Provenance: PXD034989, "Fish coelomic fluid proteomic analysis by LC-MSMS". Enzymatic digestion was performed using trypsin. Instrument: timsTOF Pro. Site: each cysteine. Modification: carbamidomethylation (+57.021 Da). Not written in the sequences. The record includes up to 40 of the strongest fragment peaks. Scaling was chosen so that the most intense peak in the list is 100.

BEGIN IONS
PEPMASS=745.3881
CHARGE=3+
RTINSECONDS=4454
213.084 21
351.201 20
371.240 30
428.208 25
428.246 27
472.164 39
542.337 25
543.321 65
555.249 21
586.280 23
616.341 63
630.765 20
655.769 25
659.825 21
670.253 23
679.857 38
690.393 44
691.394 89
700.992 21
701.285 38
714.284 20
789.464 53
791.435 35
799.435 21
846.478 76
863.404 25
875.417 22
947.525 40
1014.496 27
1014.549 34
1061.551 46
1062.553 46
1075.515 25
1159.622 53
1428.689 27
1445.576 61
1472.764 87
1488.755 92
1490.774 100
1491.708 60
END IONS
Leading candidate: VITNIGEAYNPDTGVFTAPVR
Conf.: 90%
PTMs: none; Chemical formula: C100H156N26O32; Mass error: +2.0 ppm; Backbone bonds with an ion: 9 of 20; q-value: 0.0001; Measured neutral mass: 2233.142 Da; Order taken from the database: V1-N4, I5-N10, T17-A18, P19-R21
What each peak is:
  371.240 y3
  543.321 y5
  690.393 y6
  789.464 y7
  846.478 y8
  947.525 y9
  1062.553 y10
  1159.622 y11
  428.246 b4
  1428.689 b14-NH3